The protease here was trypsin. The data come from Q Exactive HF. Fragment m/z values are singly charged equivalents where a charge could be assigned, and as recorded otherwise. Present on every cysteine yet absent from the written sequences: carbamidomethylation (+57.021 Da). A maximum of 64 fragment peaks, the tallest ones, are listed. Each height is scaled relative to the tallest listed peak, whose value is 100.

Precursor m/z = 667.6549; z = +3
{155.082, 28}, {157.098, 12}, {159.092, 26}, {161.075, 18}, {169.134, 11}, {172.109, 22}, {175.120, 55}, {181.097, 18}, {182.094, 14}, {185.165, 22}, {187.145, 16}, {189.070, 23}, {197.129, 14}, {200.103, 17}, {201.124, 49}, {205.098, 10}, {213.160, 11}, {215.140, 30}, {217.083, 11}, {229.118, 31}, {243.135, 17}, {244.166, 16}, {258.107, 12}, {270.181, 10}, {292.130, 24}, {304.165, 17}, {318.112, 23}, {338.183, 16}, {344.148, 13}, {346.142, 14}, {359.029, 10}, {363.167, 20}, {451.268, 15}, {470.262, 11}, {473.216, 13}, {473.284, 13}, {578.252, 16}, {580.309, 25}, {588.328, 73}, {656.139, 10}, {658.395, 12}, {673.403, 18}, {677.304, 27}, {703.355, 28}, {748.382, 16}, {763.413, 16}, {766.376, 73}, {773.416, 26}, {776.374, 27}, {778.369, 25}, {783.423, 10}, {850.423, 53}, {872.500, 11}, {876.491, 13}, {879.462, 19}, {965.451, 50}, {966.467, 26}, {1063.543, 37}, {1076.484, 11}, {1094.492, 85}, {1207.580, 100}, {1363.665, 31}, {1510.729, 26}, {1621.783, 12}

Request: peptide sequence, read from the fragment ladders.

The 3+ precursor ion, m/z 667.6549, has neutral mass 1999.943 Da.

From a start of water plus a proton (19.018), the y ions read from the C-terminal end:
y1 175.120: +156.102 = R
y2 338.183: +163.063 = Y
y3 451.268: +113.085 = L/I
y4 588.328: +137.060 = H
y5 703.355: +115.027 = D
y6 850.423: +147.068 = F
y7 965.451: +115.028 = D
y8 1094.492: +129.041 = E
y9 1207.580: +113.088 = L/I
y(n) 1363.665: +156.085 = a mass that would fit R, or G + V
y(n) 1510.729: +147.064 = F
From the last y ion to the whole peptide (MH+): 490.22 = a stretch of undetermined residues

b series, N-terminal end first, starting from the mass of a proton (1.007):
b2 200.103: +199.096 = a mass that would fit A + Q
b3 363.167: +163.064 = Y

The complement of y 1510.729 lies 128.06 from b 363.167: Q

So far the sequence reads <199.096>YQF<156.085>LEDFDHLYR, with masses in place of the unread parts. L is written for L/I.

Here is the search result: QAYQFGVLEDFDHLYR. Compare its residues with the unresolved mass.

The gap of 199.096 is QA, calculated 199.096.
The gap of 156.085 is GV, calculated 156.090.
The whole peptide comes to 1999.943 Da, against 1999.943 measured.

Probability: 0.99
Fragment assignments: 157.098 is internal-GV, 172.109 is a2, 175.120 is y1, 182.094 is b2-H2O, 185.165 is internal-VL-CO, 200.103 is b2, 205.098 is internal-FG, 213.160 is internal-VL, 215.140 is internal-LE-CO, 243.135 is internal-LE, 270.181 is internal-GVL, 292.130 is internal-YQ, 304.165 is internal-FGV, 338.183 is y2, 346.142 is b3-NH3, 363.167 is b3, 451.268 is y3, 473.216 is b4-H2O, 588.328 is y4, 677.304 is b6-H2O, 703.355 is y5, 776.374 is b7-H2O, 850.423 is y6, 965.451 is y7, 1076.484 is y8-H2O, 1094.492 is y8, 1207.580 is y9, 1363.665 is y11, 1510.729 is y12, 1621.783 is y13-NH3